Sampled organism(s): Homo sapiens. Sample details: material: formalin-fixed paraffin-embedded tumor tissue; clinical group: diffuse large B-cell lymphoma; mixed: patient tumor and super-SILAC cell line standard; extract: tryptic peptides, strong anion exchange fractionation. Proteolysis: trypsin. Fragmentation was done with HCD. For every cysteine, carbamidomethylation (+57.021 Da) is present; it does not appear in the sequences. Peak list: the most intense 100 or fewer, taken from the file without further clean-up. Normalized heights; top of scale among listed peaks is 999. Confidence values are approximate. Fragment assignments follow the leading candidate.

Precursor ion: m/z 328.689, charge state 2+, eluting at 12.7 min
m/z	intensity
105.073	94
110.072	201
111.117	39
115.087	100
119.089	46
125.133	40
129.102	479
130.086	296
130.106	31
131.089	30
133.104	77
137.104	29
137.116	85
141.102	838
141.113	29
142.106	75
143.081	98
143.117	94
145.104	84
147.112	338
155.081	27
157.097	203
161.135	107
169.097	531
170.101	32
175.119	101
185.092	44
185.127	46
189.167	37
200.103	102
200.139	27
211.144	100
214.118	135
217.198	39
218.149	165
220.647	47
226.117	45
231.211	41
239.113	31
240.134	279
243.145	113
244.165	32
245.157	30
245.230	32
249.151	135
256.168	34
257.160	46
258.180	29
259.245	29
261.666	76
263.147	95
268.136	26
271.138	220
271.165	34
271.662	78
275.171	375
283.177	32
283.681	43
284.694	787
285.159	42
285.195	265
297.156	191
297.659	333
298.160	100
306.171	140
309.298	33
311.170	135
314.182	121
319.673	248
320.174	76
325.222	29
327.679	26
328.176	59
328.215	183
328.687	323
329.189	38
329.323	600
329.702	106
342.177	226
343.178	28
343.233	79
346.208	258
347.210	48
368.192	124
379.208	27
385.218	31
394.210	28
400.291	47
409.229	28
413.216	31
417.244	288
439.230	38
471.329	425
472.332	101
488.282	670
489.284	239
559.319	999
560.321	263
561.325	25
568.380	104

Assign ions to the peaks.
  147.112 y1 +K
  218.149 y2 +A
  275.171 y3 +G
  346.208 y4 +A
  417.244 y5 +A
  488.282 y6 +A
  559.319 y7 +A
  169.097 b2 +PA
  240.134 b3 +A
  311.170 b4 +A
  439.230 b6 +AG
  129.102 y1-H2O
  130.086 y1-NH3
  200.139 y2-H2O
  257.160 y3-H2O
  141.102 a2
  283.177 a4
  328.687 precursor^2+
  115.087 internal AA-CO
  143.081 internal AA
  200.103 internal AAG
  214.118 internal AAA
  271.138 internal AAAG
  130.106 y1-H2O iso1
  131.089 y1-NH3 iso1
  142.106 a2 iso1
  170.101 b2 iso1
  329.189 precursor^2+ iso1
  347.210 y4 iso1
  489.284 y6 iso1
  560.321 y7 iso1
  561.325 y7 iso2

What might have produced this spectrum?
PAAAAGAK
Reliability: 0.99

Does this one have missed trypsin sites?
None present.

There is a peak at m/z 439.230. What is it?
The m/z 439.230 peak is b6, meaning the first 6 residues (PAAAAG), charge 1+.

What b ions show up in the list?
b2, b3, b4 and b6.

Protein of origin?
Histone H1.4 (H1-4, P10412), residues 161 to 168.